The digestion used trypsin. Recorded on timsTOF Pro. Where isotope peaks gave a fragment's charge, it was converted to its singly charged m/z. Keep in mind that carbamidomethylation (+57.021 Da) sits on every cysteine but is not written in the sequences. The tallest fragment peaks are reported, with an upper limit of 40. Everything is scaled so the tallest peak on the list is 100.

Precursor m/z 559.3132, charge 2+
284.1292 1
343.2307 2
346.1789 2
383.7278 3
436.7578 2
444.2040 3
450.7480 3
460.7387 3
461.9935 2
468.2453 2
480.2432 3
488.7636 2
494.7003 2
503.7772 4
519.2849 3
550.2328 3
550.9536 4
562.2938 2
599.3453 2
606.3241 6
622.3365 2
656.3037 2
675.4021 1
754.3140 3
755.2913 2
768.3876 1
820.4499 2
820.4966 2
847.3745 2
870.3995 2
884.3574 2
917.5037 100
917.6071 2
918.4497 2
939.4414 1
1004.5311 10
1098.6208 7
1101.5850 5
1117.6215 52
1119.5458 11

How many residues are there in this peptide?
10 residues.

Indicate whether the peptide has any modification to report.
Yes. Modification entry: hydroxyisobutyrylation on K4.

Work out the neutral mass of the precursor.
The m/z less the proton mass (1.00728), all multiplied by 2, is 1116.612 Da.

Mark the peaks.
450.75 is y8-17^2, 519.28 is y5, 599.35 is b5, 606.32 is y6, 820.45 is y7, 917.50 is y8, 1004.53 is y9, 1117.62 is prec

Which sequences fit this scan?
ISPK(hib)STGSVR
Reliability: 0.90

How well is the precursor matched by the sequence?
The calculated value is m/z 559.3142, and the resulting error is -1.8 ppm.

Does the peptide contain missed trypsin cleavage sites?
The peptide contains none.

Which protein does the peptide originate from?
ATP-binding cassette sub-family E member 1 (Abce1, P61222), residues 416 to 425.

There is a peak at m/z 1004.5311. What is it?
The peak at m/z 1004.5311 belongs to y9, i.e. the last 9 residues (SPKSTGSVR), charge 1+.